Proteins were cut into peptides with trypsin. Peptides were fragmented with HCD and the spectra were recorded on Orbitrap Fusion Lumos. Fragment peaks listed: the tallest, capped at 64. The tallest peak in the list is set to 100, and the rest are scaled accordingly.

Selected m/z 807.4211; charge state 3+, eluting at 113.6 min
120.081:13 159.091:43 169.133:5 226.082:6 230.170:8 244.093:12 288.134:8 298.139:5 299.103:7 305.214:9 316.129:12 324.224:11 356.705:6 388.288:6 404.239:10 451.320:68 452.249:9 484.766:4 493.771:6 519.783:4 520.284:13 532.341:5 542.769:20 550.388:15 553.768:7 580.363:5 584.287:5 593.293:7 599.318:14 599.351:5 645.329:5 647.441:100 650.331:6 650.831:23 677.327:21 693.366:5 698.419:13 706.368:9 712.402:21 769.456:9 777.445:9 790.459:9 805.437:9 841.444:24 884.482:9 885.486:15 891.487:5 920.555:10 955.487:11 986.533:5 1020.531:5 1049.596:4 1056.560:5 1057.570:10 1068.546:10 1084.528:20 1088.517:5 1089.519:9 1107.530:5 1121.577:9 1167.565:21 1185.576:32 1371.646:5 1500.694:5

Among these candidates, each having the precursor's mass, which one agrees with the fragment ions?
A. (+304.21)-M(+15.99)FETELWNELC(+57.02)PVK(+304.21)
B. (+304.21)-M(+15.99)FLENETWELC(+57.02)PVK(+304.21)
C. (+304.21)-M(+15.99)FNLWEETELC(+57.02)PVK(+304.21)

Answer: B
Series b and y, matched ions: 11 for A, 16 for B and 11 for C.

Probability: 0.99
Ions assigned:
120.08 immonium F
159.09 immonium W
226.08 internal EN-H2O
244.09 internal EN
288.13 internal TW
305.21 tag ion
316.13 internal WE
324.22 y3 2+
404.24 y4 2+
451.32 y1
452.25 b1
550.39 y2
599.32 b2
647.44 y3
712.40 b3
777.45 b4-CH4SO
841.44 b4
891.49 b5-CH4SO
920.56 y5
955.49 b5
1020.53 b6-CH4SO
1049.60 y6
1084.53 b6
1121.58 b7-CH4SO
1167.57 b7-H2O
1185.58 b7
1371.65 b8
1500.69 b9